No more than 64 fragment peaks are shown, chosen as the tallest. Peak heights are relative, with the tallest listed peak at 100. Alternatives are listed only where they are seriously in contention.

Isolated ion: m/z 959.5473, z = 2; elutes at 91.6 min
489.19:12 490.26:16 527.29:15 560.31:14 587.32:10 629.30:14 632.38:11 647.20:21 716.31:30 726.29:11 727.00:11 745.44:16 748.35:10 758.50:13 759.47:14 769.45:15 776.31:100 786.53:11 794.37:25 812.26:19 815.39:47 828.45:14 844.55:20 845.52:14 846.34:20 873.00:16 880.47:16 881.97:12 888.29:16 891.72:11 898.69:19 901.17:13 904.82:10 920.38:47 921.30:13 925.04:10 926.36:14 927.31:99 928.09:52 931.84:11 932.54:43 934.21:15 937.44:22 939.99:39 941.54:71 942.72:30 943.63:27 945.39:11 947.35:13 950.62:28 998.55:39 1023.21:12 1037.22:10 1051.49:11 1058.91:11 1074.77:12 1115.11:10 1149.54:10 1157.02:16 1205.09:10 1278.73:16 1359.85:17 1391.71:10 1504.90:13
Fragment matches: 490.26 [y2+ +NK(+229.16)], 920.38 [y6+], 1149.54 [y8+ +ND], 1278.73 [y9+ +E], 1391.71 [y10+ +L], 1504.90 [y11+ +L], 527.29 [b3+ +(+229.16)-AIL], 769.45 [b5+ +LE], 998.55 [b7+ +ND], 950.62 [precursor-H2O++], 921.30 [y6+ 13C]
Ranking: {"(+229.16)-AILLENDLSTENK(+229.16)": "90%"}
Modifications: a TMT 6/10/11-plex tag on the N-terminus and a TMT 6/10/11-plex tag on K13; Molecular formula: C78[13C]8H146N18[15N]2O28; Mass error: -1.3 ppm; Matched intensity: 16%; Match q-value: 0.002; Source protein: Ankyrin repeat domain-containing protein 11 (ANKRD11, Q6UB99); Location: 671-683; Organism: Homo sapiens; Neutral mass: 1917.080 Da; Order taken from the database: A1-I2, N6-D7, L8-E11, N12-K13

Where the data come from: Sample source (organism): Homo sapiens. Experimental condition: fraction: 5. Cleaved with trypsin. Note that the data were acquired on Orbitrap Fusion Lumos with CID fragmentation. Low-resolution MS/MS; allow 0.5 m/z on fragment masses.